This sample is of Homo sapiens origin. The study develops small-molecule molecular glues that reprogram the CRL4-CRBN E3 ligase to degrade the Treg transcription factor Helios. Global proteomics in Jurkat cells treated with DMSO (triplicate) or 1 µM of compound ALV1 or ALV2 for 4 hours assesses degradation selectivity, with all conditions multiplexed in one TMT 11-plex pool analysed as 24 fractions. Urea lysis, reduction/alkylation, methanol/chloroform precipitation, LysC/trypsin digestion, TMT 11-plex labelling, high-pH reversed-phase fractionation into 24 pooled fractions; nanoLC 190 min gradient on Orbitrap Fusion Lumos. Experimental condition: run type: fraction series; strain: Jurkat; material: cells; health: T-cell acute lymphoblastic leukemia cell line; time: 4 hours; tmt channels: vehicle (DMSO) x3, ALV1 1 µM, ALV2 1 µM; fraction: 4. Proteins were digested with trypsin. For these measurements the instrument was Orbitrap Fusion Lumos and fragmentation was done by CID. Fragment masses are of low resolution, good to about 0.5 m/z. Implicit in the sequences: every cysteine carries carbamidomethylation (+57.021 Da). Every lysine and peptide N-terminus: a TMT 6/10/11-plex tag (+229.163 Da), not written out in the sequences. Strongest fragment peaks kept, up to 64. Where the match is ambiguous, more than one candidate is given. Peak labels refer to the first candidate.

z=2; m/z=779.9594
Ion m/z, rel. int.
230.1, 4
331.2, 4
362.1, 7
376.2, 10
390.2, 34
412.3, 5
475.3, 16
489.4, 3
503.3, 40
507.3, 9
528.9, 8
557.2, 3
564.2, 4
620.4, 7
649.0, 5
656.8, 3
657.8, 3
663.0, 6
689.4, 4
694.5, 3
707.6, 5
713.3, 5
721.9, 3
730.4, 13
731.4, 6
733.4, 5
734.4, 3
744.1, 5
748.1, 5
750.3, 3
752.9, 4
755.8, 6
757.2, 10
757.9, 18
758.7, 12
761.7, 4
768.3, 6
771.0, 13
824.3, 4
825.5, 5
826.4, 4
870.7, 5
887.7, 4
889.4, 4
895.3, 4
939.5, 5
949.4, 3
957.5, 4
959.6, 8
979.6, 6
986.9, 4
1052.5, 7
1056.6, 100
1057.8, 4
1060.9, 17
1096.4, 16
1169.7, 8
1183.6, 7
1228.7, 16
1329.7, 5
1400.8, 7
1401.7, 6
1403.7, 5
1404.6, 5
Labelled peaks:
  362.1 a1
  376.2 y1
  390.2 b1
  475.3 a2
  503.3 b2
  507.3 y2
  528.9 y7²⁺
  620.4 y3
  733.4 y4
  771.0 precursor-H2O²⁺
  826.4 b5
  939.5 b6
  959.6 y6
  1052.5 b7
  1056.6 y7
  1057.8 y7 13C
  1169.7 y8
  1183.6 b8
Leading candidate: CIPPEIIMK 99%
Modifications: only the fixed ones | Monoisotopic mass: 1557.9028 Da | Precursor error: +0.9 ppm | Share of listed intensity explained: 52% | Cleavages seen: 7 of 8 | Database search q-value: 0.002 | Source protein: Replication factor C subunit 3 (RFC3, P40938) | Position in protein: 285-293 | Organism: Homo sapiens | Termini: one end was not made by the enzyme | Order not fixed by the main ion series: P4-E5